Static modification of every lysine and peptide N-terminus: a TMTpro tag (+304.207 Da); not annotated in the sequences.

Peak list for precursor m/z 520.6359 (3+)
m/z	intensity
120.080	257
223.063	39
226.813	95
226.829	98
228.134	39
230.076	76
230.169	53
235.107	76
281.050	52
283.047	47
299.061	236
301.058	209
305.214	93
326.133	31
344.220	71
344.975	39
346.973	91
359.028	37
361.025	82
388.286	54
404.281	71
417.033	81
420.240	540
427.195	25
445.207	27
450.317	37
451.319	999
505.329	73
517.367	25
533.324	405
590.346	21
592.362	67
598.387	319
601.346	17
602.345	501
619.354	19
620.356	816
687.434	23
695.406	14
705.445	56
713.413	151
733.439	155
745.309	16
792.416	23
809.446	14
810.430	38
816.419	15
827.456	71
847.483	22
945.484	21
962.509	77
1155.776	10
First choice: DISLNDFK
Chance of being right: 99%
Modifications: only the fixed ones
Elemental formula: C58[13C]14H116N12[15N]4O21
Precursor mass error: +0.4 ppm
Share of listed intensity explained: 74%
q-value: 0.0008
Protein match: Thioredoxin peroxidase (Bd3525, Q6MHL7)
Protein positions: 24-31
Protein's organism: Bdellovibrio bacteriovorus
Measured neutral mass: 1558.886 Da
Order taken from the database: none
Fragment matches: {"120.08": "Imm-F", "228.13": "int. LN", "230.08": "int. ND", "305.21": "whole tag", "420.24": "b1", "451.32": "y1", "505.33": "a2", "533.32": "b2", "592.36": "a3", "598.39": "y2", "602.35": "b3-H2O", "620.36": "b3", "695.41": "y3-H2O", "705.45": "a4", "713.41": "y3", "733.44": "b4", "809.45": "y4-H2O", "810.43": "y4-NH3", "827.46": "y4", "847.48": "b5", "945.48": "b6-NH3", "962.51": "b6"}

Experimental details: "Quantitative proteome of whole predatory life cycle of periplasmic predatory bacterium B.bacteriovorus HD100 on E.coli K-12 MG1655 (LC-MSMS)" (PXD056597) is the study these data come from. Taxonomy: Bdellovibrio bacteriovorus HD100. Sample conditions: strain: HD100 and K-12 MG1655; material: cell pellet; genotype: wild type; medium: Ca/HEPES buffer. Protease: trypsin. Instrument = Orbitrap Fusion Lumos.